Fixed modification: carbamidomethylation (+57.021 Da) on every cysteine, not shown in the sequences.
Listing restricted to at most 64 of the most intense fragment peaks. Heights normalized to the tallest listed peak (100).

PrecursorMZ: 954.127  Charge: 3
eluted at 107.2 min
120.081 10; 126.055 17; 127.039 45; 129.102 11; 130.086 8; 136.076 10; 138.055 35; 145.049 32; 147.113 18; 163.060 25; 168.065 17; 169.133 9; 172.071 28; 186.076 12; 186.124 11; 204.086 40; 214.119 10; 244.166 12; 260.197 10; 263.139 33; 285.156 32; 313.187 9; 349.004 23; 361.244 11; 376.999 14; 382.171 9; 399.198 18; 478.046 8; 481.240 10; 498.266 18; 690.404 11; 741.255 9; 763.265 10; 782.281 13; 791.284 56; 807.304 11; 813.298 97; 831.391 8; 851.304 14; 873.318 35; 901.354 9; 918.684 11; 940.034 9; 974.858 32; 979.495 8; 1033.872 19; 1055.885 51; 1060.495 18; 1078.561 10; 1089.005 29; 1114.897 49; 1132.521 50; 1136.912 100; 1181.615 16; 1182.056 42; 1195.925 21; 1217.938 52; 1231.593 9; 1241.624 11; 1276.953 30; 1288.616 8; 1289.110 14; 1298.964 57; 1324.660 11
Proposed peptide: NGLNVVSGPVFDSDYDGRYDSLETLK, 0.99
Modified residues: none
Calculated mass: 2859.3563 Da
Explained intensity: 27%
Bond coverage: 13 of 25
Protein match: Ectonucleotide pyrophosphatase/phosphodiesterase family member 1 (ENPP1, F1MNS5)
Residues: 788-813
Annotation:
147.113	y1 +K
260.197	y2 +L
361.244	y3 +T
690.404	y6 +SLE
1181.615	y10
831.391	y14++
1060.495	y18++
1089.005	y19++ +G
1132.521	y20++ +S
1182.056	y21++ +V
1231.593	y22++ +V
1288.616	y23++ +N
172.071	b2 +NG
285.156	b3 +L
399.198	b4 +N
498.266	b5 +V
129.102	y1-H2O
130.086	y1-NH3
382.171	b4-NH3
481.240	b5-NH3
313.187	int(NVV)
120.081	imm F
136.076	imm Y
1289.110	y23++ iso1

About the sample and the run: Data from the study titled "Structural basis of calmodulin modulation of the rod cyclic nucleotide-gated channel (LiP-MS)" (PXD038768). The origin of the sample is Bos taurus. Cleaved with trypsin. These are HCD spectra acquired on Orbitrap Exploris 480.